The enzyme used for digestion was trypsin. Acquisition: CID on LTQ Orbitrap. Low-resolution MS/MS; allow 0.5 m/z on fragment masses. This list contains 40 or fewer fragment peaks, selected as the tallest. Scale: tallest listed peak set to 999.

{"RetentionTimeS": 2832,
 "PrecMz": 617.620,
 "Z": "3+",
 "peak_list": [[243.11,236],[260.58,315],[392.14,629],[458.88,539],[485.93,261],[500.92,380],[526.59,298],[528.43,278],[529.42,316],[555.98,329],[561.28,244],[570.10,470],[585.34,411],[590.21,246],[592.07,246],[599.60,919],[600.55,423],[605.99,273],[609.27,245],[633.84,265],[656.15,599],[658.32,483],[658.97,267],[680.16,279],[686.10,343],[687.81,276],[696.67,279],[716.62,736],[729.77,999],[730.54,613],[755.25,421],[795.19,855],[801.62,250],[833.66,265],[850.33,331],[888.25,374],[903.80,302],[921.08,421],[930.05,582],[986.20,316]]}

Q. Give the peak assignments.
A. 392.14 -> y3+ +MNK | 850.33 -> y7+ | 921.08 -> y8+ +A | 561.28 -> y10++ +AE | 696.67 -> y13++ +EAA | 458.88 -> b4+ | 658.97 -> b6+ +EA | 930.05 -> b9+ +AAE | 500.92 -> b10++ +A | 609.27 -> b12++ +SE | 243.11 -> y2-H2O+ | 687.81 -> y13-H2O++ | 570.10 -> b5-H2O+

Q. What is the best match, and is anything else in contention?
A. NNMVEAAAEASEELMNK (confident)

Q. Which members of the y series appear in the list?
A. y3, y7, y8, y10 and y13.

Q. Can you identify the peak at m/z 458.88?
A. m/z: 458.88 | Ion: b4+ | Description: the first 4 residues (NNMV), charge 1+

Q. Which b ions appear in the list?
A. b4, b6, b9, b10 and b12.